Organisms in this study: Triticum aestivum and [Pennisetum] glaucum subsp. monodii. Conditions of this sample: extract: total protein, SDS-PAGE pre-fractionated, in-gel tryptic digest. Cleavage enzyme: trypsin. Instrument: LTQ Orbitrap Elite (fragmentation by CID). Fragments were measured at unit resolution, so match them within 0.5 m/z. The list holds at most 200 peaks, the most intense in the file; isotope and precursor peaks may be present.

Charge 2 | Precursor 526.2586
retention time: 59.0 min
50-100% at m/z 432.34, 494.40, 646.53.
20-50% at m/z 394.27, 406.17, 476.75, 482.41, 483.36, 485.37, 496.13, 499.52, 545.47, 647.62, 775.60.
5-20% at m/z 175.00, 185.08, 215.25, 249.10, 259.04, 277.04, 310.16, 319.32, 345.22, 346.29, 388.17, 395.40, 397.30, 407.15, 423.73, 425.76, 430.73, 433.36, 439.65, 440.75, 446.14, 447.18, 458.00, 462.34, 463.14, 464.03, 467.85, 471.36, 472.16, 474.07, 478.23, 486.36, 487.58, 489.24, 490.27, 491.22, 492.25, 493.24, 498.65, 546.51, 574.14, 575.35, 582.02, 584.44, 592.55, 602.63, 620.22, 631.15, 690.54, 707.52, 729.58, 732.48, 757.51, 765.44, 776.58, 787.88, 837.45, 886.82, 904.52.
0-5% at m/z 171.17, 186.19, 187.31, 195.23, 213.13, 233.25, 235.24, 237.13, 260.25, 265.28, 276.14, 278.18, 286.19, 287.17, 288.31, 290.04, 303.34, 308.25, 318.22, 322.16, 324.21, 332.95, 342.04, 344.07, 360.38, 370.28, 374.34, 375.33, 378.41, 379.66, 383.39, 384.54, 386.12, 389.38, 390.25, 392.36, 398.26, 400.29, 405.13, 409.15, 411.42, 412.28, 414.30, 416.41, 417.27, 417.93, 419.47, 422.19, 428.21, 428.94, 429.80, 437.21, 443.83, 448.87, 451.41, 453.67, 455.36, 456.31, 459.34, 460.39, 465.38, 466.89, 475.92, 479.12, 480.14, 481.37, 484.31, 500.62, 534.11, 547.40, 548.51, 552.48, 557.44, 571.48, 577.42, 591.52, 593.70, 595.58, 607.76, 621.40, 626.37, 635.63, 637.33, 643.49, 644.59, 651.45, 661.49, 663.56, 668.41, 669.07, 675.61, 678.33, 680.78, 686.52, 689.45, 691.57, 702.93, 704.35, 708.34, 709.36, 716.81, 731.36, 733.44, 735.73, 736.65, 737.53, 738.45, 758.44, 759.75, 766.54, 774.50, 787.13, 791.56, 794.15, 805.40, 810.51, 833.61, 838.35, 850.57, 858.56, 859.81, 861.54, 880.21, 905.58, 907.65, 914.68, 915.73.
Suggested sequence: M(ox)EETLSGLR, 0.99
Formula: C42H74N12O17S
Monoisotopic mass: 1050.5016 Da
Precursor error: +1.0 ppm
Share of listed intensity explained: 25%
From protein: Glutathione S-transferase (gstu3, A0A3B6T7X1)
Position in protein: 134-142
Measured neutral mass: 1050.503 Da
Stretches of unproven order: M1-E2, L8-R9
Peak assignments: 259.04 = b2-H2O | 277.04 = b2 | 288.31 = y2 | 345.22 = y3 | 388.17 = b3-H2O | 406.17 = b3 | 407.15 = b3 iso1 | 432.34 = y4 | 433.36 = y4 iso1 | 489.24 = b4-H2O | 545.47 = y5 | 546.51 = y5 iso1 | 646.53 = y6 | 647.62 = y6 iso1 | 775.60 = y7 | 776.58 = y7 iso1